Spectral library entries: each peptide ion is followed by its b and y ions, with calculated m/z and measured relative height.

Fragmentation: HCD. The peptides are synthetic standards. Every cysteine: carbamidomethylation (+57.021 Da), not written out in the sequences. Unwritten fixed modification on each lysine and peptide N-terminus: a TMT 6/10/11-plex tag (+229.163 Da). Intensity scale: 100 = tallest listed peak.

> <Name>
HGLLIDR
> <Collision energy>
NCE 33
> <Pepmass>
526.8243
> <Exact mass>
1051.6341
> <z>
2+
M/Z	norm. int. [%]	assignment
175.12	100	y(1)
325.71	8	b(4)^2+
367.23	23	b(1)
439.77	8	b(6)^2+
537.33	23	b(3)
650.42	23	b(4)
686.42	23	y(6)
763.50	8	b(5)
878.53	46	b(6)
$$$$

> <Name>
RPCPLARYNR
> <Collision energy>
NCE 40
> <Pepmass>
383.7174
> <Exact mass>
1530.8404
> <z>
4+
M/Z	norm. int. [%]	assignment
175.12	100	y(1)
193.64	17	b(1)^2+
242.17	13	b(2)^2+
289.16	36	y(2)
322.18	83	b(3)^2+
340.19	16	y(5)^2+
360.88	15	b(7)^3+
370.71	31	b(4)^2+
386.27	6	b(1)
396.73	27	y(6)^2+
427.25	47	b(5)^2+
445.25	88	y(7)^2+
452.23	57	y(3)
462.77	20	b(6)^2+
483.32	42	b(2)
525.27	19	y(8)^2+
573.80	25	y(9)^2+
679.36	4	y(5)
740.41	5	b(4)
924.53	4	b(6)
$$$$

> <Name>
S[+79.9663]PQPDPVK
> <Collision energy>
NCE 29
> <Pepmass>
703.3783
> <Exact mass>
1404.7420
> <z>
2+
M/Z	norm. int. [%]	assignment
376.28	15	y(1)
392.74	1	y(5)^2+
397.17	59	b(1)
475.34	1	y(2)
505.30	2	y(7)^2+
572.40	100	y(3)
622.28	21	b(3)
687.42	1	y(4)
784.48	27	y(5)
834.36	36	b(5)
1009.59	37	y(7)
1030.48	3	b(7)
$$$$

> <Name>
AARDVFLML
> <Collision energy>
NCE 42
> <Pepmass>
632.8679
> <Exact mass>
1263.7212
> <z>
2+
M/Z	norm. int. [%]	assignment
132.10	7	y(1)
263.14	23	y(2)
301.21	6	b(1)
322.19	100	b(4)^2+
371.72	18	b(5)^2+
372.24	8	b(2)
445.26	75	b(6)^2+
501.80	50	b(7)^2+
528.35	5	b(3)
567.32	9	b(8)^2+
643.37	13	b(4)
742.44	10	b(5)
889.51	29	b(6)
964.53	7	y(8)
1002.59	12	b(7)
$$$$

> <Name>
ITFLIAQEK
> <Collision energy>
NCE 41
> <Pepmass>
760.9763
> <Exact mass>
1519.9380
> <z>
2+
M/Z	norm. int. [%]	assignment
343.25	73	b(1)
376.28	60	y(1)
444.30	68	b(2)
505.32	25	y(2)
591.37	80	b(3)
633.38	25	y(3)
704.45	100	b(4)
817.54	47	b(5)
888.58	13	b(6)
930.58	11	y(6)
1016.63	5	b(7)
1077.65	7	y(7)
1145.68	2	b(8)
1178.70	10	y(8)
$$$$

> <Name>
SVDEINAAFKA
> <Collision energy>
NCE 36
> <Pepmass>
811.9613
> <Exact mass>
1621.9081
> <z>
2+
M/Z	norm. int. [%]	assignment
317.20	45	b(1)
416.27	24	b(2)
447.31	41	y(2)
531.30	100	b(3)
594.38	46	y(3)
660.34	68	b(4)
665.42	30	y(4)
736.46	26	y(5)
767.44	38	b(10)^2+
773.42	39	b(5)
850.50	38	y(6)
887.47	34	b(6)
958.50	38	b(7)
963.58	21	y(7)
1029.54	40	b(8)
1092.63	26	y(8)
1176.61	17	b(9)
1207.65	15	y(9)
1306.72	10	y(10)
$$$$

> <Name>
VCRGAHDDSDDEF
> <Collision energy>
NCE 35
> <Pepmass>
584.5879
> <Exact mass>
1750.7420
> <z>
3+
M/Z	norm. int. [%]	assignment
166.09	43	y(1)
323.19	1	b(3)^2+
329.24	3	b(1)
387.22	2	b(5)^2+
455.75	13	b(6)^2+
513.26	27	b(7)^2+
570.77	38	b(8)^2+
614.29	7	b(9)^2+
645.37	2	b(3)
671.80	38	b(10)^2+
702.39	2	b(4)
712.26	1	y(12)^2+
729.32	100	b(11)^2+
773.43	2	b(5)
793.84	17	b(12)^2+
$$$$